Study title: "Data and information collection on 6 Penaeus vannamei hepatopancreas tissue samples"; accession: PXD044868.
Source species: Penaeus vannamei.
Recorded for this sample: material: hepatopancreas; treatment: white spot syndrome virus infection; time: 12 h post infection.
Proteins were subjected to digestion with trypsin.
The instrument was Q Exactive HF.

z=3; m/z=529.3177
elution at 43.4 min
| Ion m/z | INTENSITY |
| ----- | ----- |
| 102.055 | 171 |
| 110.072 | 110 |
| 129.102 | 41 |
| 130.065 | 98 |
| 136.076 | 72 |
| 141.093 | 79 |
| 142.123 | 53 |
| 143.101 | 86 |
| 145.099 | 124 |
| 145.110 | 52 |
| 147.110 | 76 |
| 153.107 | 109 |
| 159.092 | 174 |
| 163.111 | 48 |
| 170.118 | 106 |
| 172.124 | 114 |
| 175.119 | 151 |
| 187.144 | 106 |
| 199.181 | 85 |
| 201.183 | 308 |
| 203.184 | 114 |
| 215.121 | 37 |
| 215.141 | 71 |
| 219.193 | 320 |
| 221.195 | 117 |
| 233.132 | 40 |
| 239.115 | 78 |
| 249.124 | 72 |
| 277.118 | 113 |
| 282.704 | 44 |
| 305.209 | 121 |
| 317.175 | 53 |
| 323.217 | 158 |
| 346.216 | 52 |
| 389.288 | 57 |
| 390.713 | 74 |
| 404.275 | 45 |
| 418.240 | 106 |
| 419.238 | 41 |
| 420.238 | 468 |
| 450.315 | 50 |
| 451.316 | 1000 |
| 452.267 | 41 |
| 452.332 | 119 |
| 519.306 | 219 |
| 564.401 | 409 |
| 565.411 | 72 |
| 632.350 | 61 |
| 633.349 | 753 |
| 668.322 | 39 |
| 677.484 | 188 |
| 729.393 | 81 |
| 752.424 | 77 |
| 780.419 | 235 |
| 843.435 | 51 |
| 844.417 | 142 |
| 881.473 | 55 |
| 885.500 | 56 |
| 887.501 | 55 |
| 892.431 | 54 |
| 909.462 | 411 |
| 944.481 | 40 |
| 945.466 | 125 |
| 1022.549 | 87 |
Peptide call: (itraq8)-DVNFELIK(itraq8)
Conf.: 0.99
PTMs: an iTRAQ 8-plex tag on the N-terminus and an iTRAQ 8-plex tag on K8
Chemical formula: C59[13C]14H120N16[15N]2O20
Error: -1.5 ppm
Cleavages seen: 7 of 7
Protein match: T-complex protein 1 subunit epsilon (C7M84_020923, A0A3R7P4W6)
Residues whose order the peaks leave open: none
Interpreted peaks:
ion	m/z
imm E	102.055
internal FE-CO	249.124
internal FE	277.118
y2^2	282.704
b1	420.238
y1	451.316
b2	519.306
y2	564.401
b3	633.349
y3	677.484
a4	752.424
b4	780.419
b5-NH3	892.431
b5	909.462
b6	1022.549